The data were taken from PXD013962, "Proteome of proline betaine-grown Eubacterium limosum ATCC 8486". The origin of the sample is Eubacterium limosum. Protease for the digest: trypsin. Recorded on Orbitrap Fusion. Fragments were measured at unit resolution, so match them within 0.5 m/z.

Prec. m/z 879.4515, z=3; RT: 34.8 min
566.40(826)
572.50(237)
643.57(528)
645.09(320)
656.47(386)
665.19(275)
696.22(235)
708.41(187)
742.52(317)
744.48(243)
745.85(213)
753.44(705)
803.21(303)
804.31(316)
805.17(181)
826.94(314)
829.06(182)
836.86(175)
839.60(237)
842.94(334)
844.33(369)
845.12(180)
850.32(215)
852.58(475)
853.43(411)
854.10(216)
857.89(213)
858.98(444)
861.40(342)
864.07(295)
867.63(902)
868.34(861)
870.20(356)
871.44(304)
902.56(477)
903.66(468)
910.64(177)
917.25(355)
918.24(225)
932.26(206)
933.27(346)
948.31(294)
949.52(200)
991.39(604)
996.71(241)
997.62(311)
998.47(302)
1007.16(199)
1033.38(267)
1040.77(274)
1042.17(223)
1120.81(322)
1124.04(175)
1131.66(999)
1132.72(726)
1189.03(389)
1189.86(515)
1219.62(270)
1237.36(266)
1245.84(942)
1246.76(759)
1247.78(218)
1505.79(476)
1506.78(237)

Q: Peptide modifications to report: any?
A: No reportable modification.

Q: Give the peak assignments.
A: y5 (572.50); y6 (643.57); y7 (742.52); y10 (1131.66); y10(2+) (566.40); y11 (1246.76); y15(2+) (839.60); y16(2+) (868.34); y18(2+) (991.39); y19(2+) (1040.77); b6 (656.47); b8 (902.56); b13(2+) (696.22); b14 (1505.79); b14(2+) (753.44); b17(2+) (948.31); b18(2+) (997.62); b19(2+) (1033.38); b22(2+) (1189.03); b23(2+) (1245.84); b14-H2O(2+) (744.48); y11 M+1 (1247.78); b14 M+1 (1506.78)

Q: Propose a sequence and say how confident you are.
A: KVEAEVFVGNDTTDPYEVAQALIK - 99%

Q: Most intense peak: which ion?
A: The peak at m/z 1131.66 is the ion y10, which here means the last 10 residues (PYEVAQALIK), charge 1+.

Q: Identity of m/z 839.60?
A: The peak at m/z 839.60 is the ion y15(2+), which here means the last 15 residues (NDTTDPYEVAQALIK), charge 2+.

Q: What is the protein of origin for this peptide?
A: GTP pyrophosphokinase (B2M23_10595, A0AAC9QUN6), residues 18 to 41; number of other genes with the same peptide: 1.

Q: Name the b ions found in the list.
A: b6, b8, b13, b14, b17, b18, b19, b22 and b23.